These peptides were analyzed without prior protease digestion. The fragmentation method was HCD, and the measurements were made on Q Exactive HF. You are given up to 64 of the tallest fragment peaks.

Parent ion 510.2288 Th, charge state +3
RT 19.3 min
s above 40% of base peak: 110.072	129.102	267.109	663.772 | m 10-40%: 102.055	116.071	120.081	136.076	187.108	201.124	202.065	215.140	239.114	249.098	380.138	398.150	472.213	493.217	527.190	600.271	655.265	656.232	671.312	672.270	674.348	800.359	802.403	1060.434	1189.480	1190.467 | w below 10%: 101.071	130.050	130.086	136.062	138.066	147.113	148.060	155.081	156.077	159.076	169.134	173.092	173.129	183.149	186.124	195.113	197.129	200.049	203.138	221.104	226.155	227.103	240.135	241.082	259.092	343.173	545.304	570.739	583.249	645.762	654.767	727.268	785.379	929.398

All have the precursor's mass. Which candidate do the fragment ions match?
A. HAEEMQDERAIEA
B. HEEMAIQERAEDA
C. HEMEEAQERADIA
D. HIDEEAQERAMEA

Option: C; peptide: HEMEEAQERADIA. b and y ions that find a matching peak: 0 for A, 2 for B, 11 for C and 0 for D.

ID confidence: 0.99
Ions assigned:
- 101.071: Imm-Q
- 102.055: Imm-E
- 110.072: Imm-H
- 203.138: y2
- 239.114: a2
- 241.082: internal EE-H2O
- 249.098: b2-H2O
- 259.092: internal EE
- 267.109: b2
- 343.173: internal RAD
- 380.138: b3-H2O
- 398.150: b3
- 472.213: internal ERAD
- 527.190: b4
- 545.304: y5
- 570.739: b9^2+
- 654.767: b11-H2O^2+
- 655.265: b11-NH3^2+
- 656.232: b5
- 663.772: b11^2+
- 674.348: y6
- 727.268: b6
- 785.379: y7-NH3
- 802.403: y7